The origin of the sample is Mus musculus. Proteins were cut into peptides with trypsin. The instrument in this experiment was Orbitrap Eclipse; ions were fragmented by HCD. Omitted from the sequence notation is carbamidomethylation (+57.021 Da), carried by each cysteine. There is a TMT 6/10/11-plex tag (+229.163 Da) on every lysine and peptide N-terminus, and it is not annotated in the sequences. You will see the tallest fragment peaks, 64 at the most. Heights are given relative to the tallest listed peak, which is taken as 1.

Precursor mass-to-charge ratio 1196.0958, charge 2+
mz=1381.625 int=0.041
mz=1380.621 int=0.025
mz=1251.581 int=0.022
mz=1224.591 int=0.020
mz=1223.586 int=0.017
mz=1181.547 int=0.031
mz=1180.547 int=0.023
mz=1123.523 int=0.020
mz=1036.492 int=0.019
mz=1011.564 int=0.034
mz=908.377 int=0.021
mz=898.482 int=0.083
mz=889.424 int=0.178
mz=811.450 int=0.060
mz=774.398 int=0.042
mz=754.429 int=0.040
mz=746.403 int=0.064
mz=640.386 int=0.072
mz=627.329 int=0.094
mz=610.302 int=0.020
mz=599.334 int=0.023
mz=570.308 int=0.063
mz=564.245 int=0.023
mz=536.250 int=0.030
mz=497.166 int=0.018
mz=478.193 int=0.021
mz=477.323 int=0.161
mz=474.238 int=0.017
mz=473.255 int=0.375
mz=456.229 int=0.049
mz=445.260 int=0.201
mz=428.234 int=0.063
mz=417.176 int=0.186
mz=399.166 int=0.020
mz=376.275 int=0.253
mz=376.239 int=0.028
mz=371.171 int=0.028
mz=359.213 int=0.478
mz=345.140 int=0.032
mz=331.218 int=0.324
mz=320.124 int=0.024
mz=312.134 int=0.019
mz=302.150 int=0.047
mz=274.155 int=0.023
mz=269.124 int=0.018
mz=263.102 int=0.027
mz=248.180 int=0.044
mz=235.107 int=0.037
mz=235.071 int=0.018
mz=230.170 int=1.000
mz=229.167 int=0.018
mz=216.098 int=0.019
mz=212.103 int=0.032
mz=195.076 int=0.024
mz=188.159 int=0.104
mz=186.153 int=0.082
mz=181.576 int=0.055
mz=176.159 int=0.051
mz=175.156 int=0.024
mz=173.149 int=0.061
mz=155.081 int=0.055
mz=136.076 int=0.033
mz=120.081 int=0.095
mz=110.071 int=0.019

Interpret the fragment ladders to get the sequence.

The neutral mass of the precursor (m/z 1196.0958, 2+) is 2390.177 Da.

y series, C-terminal end first, starting from the mass of water plus a proton (19.018):
y1 376.275: +357.257 = K(+229.16)
y2 477.323: +101.048 = T
y3 640.386: +163.063 = Y
y4 754.429: +114.043 = N
y5 811.450: +57.021 = G
y6 898.482: +87.032 = S
y7 1011.564: +113.082 = L/I
From the final y ion to the full peptide (MH+): 1379.62 = a gap that this step does not resolve

b ions, from the N-terminus, starting at a proton (1.007):
b1 359.213: +358.206 = E with the terminal +229.16
b2 473.255: +114.042 = N
b3 570.308: +97.053 = P
b4 627.329: +57.021 = G
b5 774.398: +147.069 = F
b6 889.424: +115.026 = D
b7 1036.492: +147.068 = F
b8 1123.523: +87.031 = S
b9 1180.547: +57.024 = G
b10 1251.581: +71.034 = A
b11 1380.621: +129.040 = E

The matched sequence, ENPGFDFSGAEISGNYTK, has a theoretical mass of 2390.180 Da. Note that the steps do not separate L from I.

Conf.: 0.99
Fragment assignments: 120.081 immonium F | 136.076 immonium Y | 155.081 internal PG | 212.103 internal NP | 216.098 internal SGA | 230.170 whole tag | 235.107 internal FS | 263.102 internal FD | 269.124 internal NPG | 302.150 internal PGF | 320.124 internal GFD | 331.218 a1 | 345.140 internal SGAE | 359.213 b1 | 376.275 y1 | 417.176 internal PGFD | 445.260 a2 | 456.229 b2-NH3 | 473.255 b2 | 477.323 y2 | 564.245 internal PGFDF | 570.308 b3 | 599.334 a4 | 610.302 b4-NH3 | 627.329 b4 | 640.386 y3 | 746.403 a5 | 754.429 y4 | 774.398 b5 | 811.450 y5 | 889.424 b6 | 898.482 y6 | 1011.564 y7 | 1036.492 b7 | 1123.523 b8 | 1180.547 b9 | 1181.547 b9 iso1 | 1223.586 a10 | 1224.591 a10 iso1 | 1251.581 b10 | 1380.621 b11 | 1381.625 b11 iso1